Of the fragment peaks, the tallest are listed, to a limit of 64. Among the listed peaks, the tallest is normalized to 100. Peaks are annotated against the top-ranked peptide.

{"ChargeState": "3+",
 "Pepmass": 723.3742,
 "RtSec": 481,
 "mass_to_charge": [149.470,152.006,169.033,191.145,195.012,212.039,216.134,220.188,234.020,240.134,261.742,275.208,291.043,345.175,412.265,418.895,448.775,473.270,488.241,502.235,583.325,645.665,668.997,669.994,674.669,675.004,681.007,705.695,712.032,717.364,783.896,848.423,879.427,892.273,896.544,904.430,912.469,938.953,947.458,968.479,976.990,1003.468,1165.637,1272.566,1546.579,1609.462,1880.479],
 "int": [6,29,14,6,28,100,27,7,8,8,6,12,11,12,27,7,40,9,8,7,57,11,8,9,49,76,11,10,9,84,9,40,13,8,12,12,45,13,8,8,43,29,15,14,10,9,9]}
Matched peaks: {"275.208": "y2 +KK", "412.265": "y3 +H", "896.544": "y8", "448.775": "y8++", "1165.637": "y11 +PGD", "583.325": "y11++", "783.896": "y15++", "848.423": "y16++ +E", "912.469": "y17++ +K", "976.990": "y18++ +E", "216.134": "b2 +SK", "345.175": "b3 +E", "473.270": "b4 +K", "1003.468": "b9", "502.235": "b9++", "1272.566": "b12 +PGD", "947.458": "b18++", "968.479": "y18-NH3++", "717.364": "parent-H2O+++"}
Best candidate: SKEKESENAPGDGKGNKHKK
Estimated probability: 90%
Calculated monoisotopic mass: 2167.0982 Da
Precursor error: +1.2 ppm
Intensity explained: 50%
Order not fixed by the main ion series: S1-K2, S6-A9, P10-D12, G13-K17

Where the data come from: Taxonomy: Homo sapiens. Experimental condition: strain: HEK293T; material: cells. Digestion enzyme: trypsin. Fragmentation | HCD.